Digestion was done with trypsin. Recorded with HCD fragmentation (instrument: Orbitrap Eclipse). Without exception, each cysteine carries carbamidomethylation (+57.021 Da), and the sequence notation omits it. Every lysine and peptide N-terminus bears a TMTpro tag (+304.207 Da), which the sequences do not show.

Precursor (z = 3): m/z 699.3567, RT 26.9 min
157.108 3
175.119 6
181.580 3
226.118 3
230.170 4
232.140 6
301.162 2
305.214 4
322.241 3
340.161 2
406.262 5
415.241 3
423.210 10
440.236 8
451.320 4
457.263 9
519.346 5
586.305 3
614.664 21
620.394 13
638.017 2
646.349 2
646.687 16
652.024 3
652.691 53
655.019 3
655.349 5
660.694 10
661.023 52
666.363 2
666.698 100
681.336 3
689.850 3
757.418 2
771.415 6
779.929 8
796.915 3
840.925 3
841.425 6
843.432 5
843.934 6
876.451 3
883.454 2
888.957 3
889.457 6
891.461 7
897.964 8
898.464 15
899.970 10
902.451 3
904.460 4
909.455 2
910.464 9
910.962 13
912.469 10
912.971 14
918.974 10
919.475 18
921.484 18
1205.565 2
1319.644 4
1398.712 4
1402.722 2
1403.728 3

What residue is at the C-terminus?
Arginine, written R.

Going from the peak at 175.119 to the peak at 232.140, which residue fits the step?
The spacing of 57.021 matches glycine (G), whose residue mass is 57.021.

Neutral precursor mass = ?
2095.048 Da, which is the difference m/z − 1.00728 multiplied by 3.

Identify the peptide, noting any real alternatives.
TITPQNAPREES[+79.9663]RGR (confident)

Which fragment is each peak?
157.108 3 y1-H2O
175.119 6 y1
181.580 3 unknown
226.118 3 unknown
230.170 4 unknown
232.140 6 y2
301.162 2 unknown
305.214 4 tag ion
322.241 3 unknown
340.161 2 int PQN
406.262 5 b1
415.241 3 unknown
423.210 10 unknown
440.236 8 unknown
451.320 4 unknown
457.263 9 y4-H3PO4
519.346 5 b2
586.305 3 y5-H3PO4
614.664 21 unknown
620.394 13 b3
638.017 2 unknown
646.349 2 unknown
646.687 16 unknown
652.024 3 unknown
652.691 53 unknown
655.019 3 unknown
655.349 5 unknown
660.694 10 unknown
661.023 52 unknown
666.363 2 unknown
666.698 100 parent-H3PO4 3+
681.336 3 unknown
689.850 3 y12-H3PO4 2+
757.418 2 unknown
771.415 6 b11 2+
779.929 8 unknown
796.915 3 y14-H3PO4 2+
840.925 3 unknown
841.425 6 unknown
843.432 5 unknown
843.934 6 unknown
876.451 3 unknown
883.454 2 unknown
888.957 3 unknown
889.457 6 unknown
891.461 7 unknown
897.964 8 unknown
898.464 15 unknown
899.970 10 unknown
902.451 3 unknown
904.460 4 unknown
909.455 2 unknown
910.464 9 unknown
910.962 13 unknown
912.469 10 unknown
912.971 14 unknown
918.974 10 unknown
919.475 18 unknown
921.484 18 unknown
1205.565 2 unknown
1319.644 4 unknown
1398.712 4 unknown
1402.722 2 unknown
1403.728 3 unknown

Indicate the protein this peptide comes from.
Bcl-2-associated transcription factor 1 (Bclaf1, Q8K019), residues 303 to 317.

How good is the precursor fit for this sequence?
Theoretical m/z = 699.3571, thus error = -0.6 ppm.

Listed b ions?
b1, b2, b3 and b11.

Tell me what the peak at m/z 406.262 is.
That's b1 at m/z 406.262, in other words the first residue (T), charge 1+.